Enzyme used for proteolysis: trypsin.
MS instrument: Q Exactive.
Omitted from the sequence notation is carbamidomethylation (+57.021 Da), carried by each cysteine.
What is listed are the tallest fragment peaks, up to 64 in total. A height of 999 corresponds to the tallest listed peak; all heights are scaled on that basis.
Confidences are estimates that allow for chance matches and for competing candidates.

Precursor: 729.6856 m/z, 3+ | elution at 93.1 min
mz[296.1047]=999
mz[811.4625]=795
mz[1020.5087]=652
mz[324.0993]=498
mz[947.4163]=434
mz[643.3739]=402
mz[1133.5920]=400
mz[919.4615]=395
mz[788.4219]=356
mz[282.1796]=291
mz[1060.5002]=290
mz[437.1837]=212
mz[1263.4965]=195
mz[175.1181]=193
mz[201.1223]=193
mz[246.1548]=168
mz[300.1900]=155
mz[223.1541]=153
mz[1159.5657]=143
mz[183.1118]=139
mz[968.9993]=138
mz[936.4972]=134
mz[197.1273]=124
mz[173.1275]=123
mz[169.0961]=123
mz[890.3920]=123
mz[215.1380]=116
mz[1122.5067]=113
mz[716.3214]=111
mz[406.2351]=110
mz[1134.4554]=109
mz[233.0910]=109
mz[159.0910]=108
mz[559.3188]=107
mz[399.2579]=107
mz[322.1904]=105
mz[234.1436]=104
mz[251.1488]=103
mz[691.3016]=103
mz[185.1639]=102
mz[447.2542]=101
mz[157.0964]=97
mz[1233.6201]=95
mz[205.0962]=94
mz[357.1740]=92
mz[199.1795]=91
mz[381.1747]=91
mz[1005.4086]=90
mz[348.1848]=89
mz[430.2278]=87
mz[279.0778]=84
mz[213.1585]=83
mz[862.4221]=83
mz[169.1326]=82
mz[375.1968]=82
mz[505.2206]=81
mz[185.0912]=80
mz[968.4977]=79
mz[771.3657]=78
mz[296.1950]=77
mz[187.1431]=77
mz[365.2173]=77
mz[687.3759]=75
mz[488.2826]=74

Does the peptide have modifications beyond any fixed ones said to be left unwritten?
None.

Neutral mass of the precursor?
2186.035 Da, from (m/z − 1.00728) × 3.

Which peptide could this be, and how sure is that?
SPPADTFSSDEELPAPVVSNK (98%)

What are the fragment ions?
[(157.10, "a2"), (185.09, "b2"), (282.18, "LPA internal"), (296.20, "PVV internal"), (322.19, "y6²⁺"), (348.18, "y3"), (365.22, "PAPV internal"), (381.17, "PPAD internal"), (406.24, "y8²⁺"), (430.23, "y4-NH3"), (447.25, "y4"), (643.37, "y6"), (716.32, "b7"), (811.46, "y8"), (890.39, "b9"), (1005.41, "b10"), (1134.46, "b11"), (1263.50, "b12")]

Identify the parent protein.
Thymopoietin b (TMPO, A0A671VAU6), residues 53 to 73.

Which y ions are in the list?
y3, y4, y6 and y8.